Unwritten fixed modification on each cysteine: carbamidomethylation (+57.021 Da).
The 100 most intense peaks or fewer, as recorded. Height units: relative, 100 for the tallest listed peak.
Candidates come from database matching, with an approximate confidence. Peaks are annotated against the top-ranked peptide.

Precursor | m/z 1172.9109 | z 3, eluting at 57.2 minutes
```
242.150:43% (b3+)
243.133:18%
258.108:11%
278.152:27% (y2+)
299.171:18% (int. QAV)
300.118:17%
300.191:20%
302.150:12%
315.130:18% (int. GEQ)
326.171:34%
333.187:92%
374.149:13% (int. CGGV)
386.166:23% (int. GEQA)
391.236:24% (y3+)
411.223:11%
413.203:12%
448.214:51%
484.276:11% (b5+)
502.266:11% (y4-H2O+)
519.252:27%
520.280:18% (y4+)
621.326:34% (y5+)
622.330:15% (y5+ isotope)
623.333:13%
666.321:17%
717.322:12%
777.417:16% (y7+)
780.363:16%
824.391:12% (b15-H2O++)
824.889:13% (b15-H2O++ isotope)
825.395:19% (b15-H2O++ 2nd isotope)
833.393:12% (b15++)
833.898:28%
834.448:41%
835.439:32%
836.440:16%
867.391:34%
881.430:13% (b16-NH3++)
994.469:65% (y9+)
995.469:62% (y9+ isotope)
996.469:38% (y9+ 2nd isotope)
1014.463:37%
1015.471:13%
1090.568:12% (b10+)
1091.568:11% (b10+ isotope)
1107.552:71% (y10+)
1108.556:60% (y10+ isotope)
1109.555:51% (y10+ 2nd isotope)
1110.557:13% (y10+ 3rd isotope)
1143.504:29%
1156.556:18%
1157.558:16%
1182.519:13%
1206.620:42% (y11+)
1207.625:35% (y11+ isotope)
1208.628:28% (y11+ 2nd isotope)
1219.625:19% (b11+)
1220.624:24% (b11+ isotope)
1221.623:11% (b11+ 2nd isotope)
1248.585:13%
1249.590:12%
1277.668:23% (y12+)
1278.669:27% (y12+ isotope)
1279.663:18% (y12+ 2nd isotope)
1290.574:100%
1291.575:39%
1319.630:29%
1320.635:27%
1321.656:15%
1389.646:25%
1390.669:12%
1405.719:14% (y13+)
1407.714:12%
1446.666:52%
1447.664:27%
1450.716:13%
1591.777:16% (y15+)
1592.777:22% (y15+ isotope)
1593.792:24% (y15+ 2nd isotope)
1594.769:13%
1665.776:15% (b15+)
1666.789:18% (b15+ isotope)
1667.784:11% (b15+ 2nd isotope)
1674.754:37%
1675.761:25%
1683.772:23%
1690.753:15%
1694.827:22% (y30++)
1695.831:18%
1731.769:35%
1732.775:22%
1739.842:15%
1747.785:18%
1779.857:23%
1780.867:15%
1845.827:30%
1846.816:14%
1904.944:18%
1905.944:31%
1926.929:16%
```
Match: AGILETTFKEETETDLFGEQAVLCGGVTELMK
Posterior probability: 0.99
Elemental formula: C153H246N36O54S2
Monoisotopic mass: 3515.7052 Da
Backbone bonds with an ion: 17 of 31
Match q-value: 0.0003
From protein: Ketol-acid reductoisomerase (NADP(+)) (ilvC, A3DIE1)
Location: 177-208
Taxon: Acetivibrio thermocellus
Observed mass: 3515.711 Da

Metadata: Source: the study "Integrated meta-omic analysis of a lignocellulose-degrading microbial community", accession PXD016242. The sample: organism: SEM1b microbial consortium (Ruminiclostridium thermocellum, Coprothermobacter proteolyticus, Methanothermobacter thermautotrophicus and others); material: cells from culture; medium: spruce cellulose medium; time: 13 h. Digestion protease: trypsin. Fragmentation was carried out by HCD, with Q Exactive as the instrument.